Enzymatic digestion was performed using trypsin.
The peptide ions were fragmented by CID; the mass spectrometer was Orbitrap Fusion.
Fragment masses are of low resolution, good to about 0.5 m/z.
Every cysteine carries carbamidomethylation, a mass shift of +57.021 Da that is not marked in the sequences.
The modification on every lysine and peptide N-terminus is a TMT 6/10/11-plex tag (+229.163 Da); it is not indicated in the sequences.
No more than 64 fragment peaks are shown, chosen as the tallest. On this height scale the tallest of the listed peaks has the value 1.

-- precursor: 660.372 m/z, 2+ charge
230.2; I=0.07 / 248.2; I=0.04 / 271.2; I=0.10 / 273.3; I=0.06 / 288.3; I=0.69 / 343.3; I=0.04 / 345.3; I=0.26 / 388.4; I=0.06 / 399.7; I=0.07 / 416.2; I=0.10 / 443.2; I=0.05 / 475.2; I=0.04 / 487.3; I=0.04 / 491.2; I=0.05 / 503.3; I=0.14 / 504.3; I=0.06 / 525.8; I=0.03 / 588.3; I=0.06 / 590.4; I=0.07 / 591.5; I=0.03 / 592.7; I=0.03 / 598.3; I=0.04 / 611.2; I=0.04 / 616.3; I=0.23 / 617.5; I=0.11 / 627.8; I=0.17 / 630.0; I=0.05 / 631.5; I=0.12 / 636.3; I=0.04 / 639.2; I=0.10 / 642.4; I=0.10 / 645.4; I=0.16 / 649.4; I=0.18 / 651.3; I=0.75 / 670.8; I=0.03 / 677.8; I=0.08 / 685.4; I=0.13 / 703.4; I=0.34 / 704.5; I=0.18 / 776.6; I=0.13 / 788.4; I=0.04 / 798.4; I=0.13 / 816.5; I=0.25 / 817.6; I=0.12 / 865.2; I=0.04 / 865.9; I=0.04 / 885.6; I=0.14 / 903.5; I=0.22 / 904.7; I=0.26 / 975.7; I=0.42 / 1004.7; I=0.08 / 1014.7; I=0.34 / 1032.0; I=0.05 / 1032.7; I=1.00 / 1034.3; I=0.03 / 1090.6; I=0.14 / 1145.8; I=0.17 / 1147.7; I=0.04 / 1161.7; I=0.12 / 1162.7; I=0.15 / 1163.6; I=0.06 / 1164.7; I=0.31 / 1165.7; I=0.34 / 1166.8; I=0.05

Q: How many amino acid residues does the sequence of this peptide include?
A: The peptide is 10 residues long.

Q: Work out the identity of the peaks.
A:
| m/z | ion |
|---|---|
| 1032.7 | b8 |
| 651.3 | p-H2O 2+ |
| 288.3 | y2 |
| 975.7 | y9 |
| 703.4 | b5 |
| 1014.7 | b8-H2O |
| 904.7 | y8 |
| 345.3 | b1 |
| 816.5 | b6 |
| 616.3 | b4 |
| 903.5 | b7 |
| 1145.8 | b9 |
| 503.3 | b3 |
| 885.6 | b7-H2O |
| 798.4 | b6-H2O |
| 685.4 | b5-H2O |
| 271.2 | y2-NH3 |
| 416.2 | b2 |
| 388.4 | a2 |
| 588.3 | a4 |
| 487.3 | y4-NH3 |
| 598.3 | b4-H2O |
| 475.2 | a3 |

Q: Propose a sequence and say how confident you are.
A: DASLSLSELR
Confidence: 0.99
Other possibilities: none

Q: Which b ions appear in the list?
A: b1, b2, b3, b4, b5, b6, b7, b8 and b9.

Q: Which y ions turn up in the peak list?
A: y2, y8 and y9.

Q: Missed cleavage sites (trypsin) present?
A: No missed sites.